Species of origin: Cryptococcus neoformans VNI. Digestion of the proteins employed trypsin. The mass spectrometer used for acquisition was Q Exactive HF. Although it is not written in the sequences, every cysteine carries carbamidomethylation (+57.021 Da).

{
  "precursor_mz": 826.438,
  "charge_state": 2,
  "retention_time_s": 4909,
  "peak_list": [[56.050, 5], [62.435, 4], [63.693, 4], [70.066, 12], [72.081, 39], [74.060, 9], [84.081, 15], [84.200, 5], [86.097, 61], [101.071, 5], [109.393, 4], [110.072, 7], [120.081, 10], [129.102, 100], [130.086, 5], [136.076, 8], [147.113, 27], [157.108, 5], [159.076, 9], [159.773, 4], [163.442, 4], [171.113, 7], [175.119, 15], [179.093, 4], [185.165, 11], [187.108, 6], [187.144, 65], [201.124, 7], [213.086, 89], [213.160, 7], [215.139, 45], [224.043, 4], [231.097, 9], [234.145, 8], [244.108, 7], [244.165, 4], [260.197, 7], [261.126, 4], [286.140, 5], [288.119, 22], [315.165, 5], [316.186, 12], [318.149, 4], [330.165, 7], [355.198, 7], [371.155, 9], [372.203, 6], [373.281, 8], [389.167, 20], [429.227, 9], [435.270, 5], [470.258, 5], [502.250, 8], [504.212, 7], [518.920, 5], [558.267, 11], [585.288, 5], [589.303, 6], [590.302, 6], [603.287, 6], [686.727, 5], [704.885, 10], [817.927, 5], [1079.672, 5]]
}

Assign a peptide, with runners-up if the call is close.
GWKGETGYITADLIK, 0.99

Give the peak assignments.
y1 +K = 147.11 | y2 +I = 260.20 | y3 +L = 373.28 | y13 2+ = 704.89 | b2 +GW = 244.11 | b3 +K = 372.20 | b4 +G = 429.23 | b5 +E = 558.27 | y1-H2O = 129.10 | y1-NH3 = 130.09 | precursor-NH3 2+ = 817.93 | imm. T = 74.06 | imm. K-NH3 = 84.08 | imm. L/I = 86.10 | imm. Y = 136.08

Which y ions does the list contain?
y1, y2, y3 and y13.

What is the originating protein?
cytochrome-b5 reductase (CNAG_05462, J9VWT4), residues 284 to 298.

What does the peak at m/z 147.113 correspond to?
Peak at m/z 147.113, assigned y1: the last residue (K), charge 1+.